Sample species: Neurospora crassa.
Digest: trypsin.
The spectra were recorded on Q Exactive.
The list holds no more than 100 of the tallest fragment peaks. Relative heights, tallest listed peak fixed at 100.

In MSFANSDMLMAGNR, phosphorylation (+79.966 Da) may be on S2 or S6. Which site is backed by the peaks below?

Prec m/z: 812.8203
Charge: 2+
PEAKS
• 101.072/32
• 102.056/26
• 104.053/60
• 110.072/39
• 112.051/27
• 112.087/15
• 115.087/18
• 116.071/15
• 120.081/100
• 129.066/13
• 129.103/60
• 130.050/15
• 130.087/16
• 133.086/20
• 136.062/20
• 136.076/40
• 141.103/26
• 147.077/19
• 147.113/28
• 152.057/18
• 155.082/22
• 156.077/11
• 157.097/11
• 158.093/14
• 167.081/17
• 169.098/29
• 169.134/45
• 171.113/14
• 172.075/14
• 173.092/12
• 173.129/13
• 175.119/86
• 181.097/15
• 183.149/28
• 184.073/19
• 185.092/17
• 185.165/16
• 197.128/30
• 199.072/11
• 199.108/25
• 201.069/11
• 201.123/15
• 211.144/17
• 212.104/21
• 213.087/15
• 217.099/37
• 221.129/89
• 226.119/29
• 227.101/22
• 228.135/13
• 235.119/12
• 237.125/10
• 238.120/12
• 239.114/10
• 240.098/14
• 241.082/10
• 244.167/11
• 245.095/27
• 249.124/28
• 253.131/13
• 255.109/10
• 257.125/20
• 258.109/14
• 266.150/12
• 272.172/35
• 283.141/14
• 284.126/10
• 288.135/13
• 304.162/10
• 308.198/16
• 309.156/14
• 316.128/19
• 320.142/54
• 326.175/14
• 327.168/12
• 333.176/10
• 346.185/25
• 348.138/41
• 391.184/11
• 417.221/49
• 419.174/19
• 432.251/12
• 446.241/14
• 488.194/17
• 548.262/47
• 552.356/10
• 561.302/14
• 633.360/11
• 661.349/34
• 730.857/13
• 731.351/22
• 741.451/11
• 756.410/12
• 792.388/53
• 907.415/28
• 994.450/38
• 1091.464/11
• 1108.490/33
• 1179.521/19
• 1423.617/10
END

Placement on S2 fits y9 at 994.450, y10 at 1108.490 and y11 at 1179.521; placement on S6 does not. Site assignment: S2 (MS[+79.9663]FANSDMLMAGNR).

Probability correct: 0.99
Peak annotations: [(104.053, "imm(M)"), (112.087, "imm(R-NH3)"), (120.081, "imm(F)"), (158.093, "y1-NH3"), (175.119, "y1"), (201.069, "b2-H3PO4"), (346.185, "y3"), (348.138, "b3-H3PO4"), (417.221, "y4"), (419.174, "b4-H3PO4"), (548.262, "y5"), (661.349, "y6"), (792.388, "y7"), (907.415, "y8"), (994.450, "y9"), (1091.464, "y10-NH3"), (1108.490, "y10"), (1179.521, "y11")]